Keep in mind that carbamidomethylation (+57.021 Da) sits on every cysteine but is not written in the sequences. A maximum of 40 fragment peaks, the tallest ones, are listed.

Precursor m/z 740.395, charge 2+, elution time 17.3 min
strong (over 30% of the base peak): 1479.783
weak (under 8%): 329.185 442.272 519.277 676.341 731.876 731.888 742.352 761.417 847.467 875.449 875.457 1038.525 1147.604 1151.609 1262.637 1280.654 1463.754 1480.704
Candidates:
  AKELYNKNSVEGK (prob. 0.99)
Mods: none
Calculated monoisotopic mass: 1478.7729 Da
Explained intensity: 91%
Backbone bonds with an ion: 8 of 12
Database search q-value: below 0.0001
Stretches of unproven order: A1-K2, S9-V10, E11-K13
Ions assigned:
329.185: b3
442.272: b4
519.277: y5
731.876: precursor-NH3^2
761.417: y7
847.467: b7
875.457: y8
1038.525: y9
1147.604: b10
1151.609: y10
1262.637: y11-H2O
1280.654: y11
1479.783: precursor

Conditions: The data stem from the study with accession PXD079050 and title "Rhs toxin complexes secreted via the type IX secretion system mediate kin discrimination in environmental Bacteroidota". Material from Chryseobacterium nematophagum was analysed. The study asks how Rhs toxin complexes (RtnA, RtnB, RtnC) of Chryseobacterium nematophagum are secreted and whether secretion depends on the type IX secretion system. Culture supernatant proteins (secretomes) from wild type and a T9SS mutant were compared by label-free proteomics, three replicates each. The sample: material: culture supernatant (secreted proteins); time: overnight culture; extract: TCA precipitation. Proteolytic enzyme: trypsin. The instrument used was timsTOF HT.